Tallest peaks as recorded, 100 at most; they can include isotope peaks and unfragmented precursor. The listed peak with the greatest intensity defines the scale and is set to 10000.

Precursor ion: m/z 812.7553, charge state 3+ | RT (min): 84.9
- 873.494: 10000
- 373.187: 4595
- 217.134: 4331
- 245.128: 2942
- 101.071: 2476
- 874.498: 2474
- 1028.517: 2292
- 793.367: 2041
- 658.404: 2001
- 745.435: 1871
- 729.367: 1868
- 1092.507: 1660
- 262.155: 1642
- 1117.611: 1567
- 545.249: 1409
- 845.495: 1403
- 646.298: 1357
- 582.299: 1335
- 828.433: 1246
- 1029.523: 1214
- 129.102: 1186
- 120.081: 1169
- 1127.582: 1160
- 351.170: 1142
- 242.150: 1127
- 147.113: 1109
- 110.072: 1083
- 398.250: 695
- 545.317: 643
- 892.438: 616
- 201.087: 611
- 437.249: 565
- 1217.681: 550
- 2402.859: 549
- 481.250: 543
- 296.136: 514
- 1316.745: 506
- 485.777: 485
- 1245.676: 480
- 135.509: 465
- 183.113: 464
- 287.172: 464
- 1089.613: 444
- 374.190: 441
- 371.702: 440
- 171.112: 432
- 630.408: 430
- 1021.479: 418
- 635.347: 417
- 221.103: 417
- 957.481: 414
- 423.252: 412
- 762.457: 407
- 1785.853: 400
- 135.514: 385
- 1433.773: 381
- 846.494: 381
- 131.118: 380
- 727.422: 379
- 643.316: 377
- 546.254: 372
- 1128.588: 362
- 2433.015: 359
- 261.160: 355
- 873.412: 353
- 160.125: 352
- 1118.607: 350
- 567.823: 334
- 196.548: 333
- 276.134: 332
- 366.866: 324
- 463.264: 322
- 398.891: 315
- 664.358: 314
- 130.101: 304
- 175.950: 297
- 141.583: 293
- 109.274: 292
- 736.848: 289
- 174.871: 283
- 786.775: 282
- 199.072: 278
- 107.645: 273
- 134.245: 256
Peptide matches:
1) IQRFLSQPFQVAEVFTGHM(+15.99)GK: 0.99
PTMs: oxidation on M19 | Chemical formula: C111H170N30O30S | Monoisotopic mass: 2435.2420 Da | Matched intensity: 84% | Neutral mass: 2435.244 Da
Assigned peaks: 101.071 -> Imm-Q, 110.072 -> Imm-H, 120.081 -> Imm-F, 129.102 -> y1-18, 147.113 -> y1, 171.112 -> int. VA, 201.087 -> int. AE, 217.134 -> int. PF-28, 242.150 -> b2, 245.128 -> int. PF, 261.160 -> int. FL, 276.134 -> int. FQ, 287.172 -> y3-64, 296.136 -> int. TGH, 351.170 -> y3, 373.187 -> int. QPF, 374.190 -> int. QPF iso1, 398.250 -> b3, 437.249 -> b7(2+), 481.250 -> y5-64, 485.777 -> b8(2+), 545.249 -> y5, 545.317 -> b4, 546.254 -> y5 iso1, 582.299 -> y6-64, 630.408 -> a5, 646.298 -> y6, 658.404 -> b5, 664.358 -> b11-17(2+), 727.422 -> b6-18, 729.367 -> y7-64, 745.435 -> b6, 793.367 -> y7, 828.433 -> y8-64, 845.495 -> a7, 846.494 -> a7 iso1, 873.494 -> b7, 874.498 -> b7 iso1, 892.438 -> y8, 957.481 -> y9-64, 1021.479 -> y9, 1028.517 -> y10-64, 1029.523 -> y10-64 iso1, 1089.613 -> a9, 1092.507 -> y10, 1117.611 -> b9, 1118.607 -> b9 iso1, 1127.582 -> y11-64, 1128.588 -> y11-64 iso1, 1217.681 -> a10, 1245.676 -> b10

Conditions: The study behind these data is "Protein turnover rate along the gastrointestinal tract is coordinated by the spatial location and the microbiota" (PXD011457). This one is from Mus musculus. The peptides result from digestion with trypsin. Spectra were acquired by HCD fragmentation.